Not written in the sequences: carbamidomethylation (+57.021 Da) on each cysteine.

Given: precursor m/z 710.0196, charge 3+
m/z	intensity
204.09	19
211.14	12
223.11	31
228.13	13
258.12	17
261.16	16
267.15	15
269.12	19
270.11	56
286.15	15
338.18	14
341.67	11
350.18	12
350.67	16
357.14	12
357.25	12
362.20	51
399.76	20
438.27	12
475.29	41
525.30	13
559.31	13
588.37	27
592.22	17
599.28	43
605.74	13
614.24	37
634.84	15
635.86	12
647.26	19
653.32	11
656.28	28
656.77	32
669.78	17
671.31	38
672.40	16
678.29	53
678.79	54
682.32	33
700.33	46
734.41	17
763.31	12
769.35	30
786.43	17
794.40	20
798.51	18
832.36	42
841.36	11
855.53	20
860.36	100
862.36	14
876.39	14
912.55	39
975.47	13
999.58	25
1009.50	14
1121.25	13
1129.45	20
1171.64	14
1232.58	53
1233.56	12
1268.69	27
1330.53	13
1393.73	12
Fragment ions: 261.16 [y2 +NK] | 362.20 [y3 +T] | 475.29 [y4 +I] | 588.37 [y5 +L] | 798.51 [y7 +PL] | 399.76 [y7++] | 855.53 [y8 +G] | 912.55 [y9 +G] | 999.58 [y10 +S] | 1171.64 [y12 +GD] | 1268.69 [y13 +P] | 634.84 [y13++] | 286.15 [b2 +ER] | 599.28 [b5 +PTD] | 700.33 [b6 +T] | 350.67 [b6++] | 860.36 [b7 +C] | 1129.45 [b10 +PGD] | 1330.53 [b13 +SGG] | 269.12 [b2-NH3] | 682.32 [b6-H2O] | 341.67 [b6-H2O++] | 656.77 [b13-H2O++] | 832.36 [a7] | 211.14 [int(PL)] | 270.11 [int(PGD)] | 357.14 [int(PGDS)]
Best candidate: ERPTDTCPGDSGGPLLITNK (firm, 99%)
PTMs: only the fixed ones
Monoisotopic mass: 2127.0266 Da
Precursor error: +4.9 ppm
Bonds covered: 13 of 19
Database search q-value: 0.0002
Precursor neutral mass: 2127.037 Da
Order taken from the database: E1-R2, P3-D5, G9-D10, P14-L15, N19-K20

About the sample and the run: Biological source: Galleria mellonella. Sample details: material: saliva; time: larva; medium: beeswax. Cleaved with trypsin. The spectra were recorded on Q Exactive HF.